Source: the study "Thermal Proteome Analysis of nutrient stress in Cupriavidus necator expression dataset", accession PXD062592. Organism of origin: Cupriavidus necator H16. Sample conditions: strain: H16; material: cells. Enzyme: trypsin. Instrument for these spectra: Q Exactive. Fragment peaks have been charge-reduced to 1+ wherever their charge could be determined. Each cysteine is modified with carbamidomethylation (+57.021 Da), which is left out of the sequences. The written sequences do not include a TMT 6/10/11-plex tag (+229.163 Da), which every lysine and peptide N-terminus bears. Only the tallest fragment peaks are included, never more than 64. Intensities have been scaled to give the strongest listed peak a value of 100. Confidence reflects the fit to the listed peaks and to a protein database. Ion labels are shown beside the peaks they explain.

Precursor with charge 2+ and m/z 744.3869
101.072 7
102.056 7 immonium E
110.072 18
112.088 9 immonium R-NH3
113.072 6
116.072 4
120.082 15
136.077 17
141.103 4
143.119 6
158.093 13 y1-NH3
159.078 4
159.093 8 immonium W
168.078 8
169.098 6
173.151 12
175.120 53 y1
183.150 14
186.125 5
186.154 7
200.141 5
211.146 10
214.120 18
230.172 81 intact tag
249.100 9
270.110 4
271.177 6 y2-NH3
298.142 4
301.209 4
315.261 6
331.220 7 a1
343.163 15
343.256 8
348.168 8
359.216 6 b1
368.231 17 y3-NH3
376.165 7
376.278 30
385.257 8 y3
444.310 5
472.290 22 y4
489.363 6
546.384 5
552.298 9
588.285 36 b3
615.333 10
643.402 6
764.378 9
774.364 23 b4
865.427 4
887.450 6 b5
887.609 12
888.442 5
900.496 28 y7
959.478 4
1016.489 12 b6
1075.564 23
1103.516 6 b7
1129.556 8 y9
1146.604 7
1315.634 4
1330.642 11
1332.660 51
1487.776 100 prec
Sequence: ENDWIESPLR
Chance of being right: 99%
Formula: C63[13C]4H103N16[15N]O21 | Error: -1.8 ppm | Matched intensity: 51% | Bond coverage: 7 of 9 | From protein: RNA polymerase sigma-54 factor (rpoN, P28615) | Order not fixed by the main ion series: N2-D3, P8-L9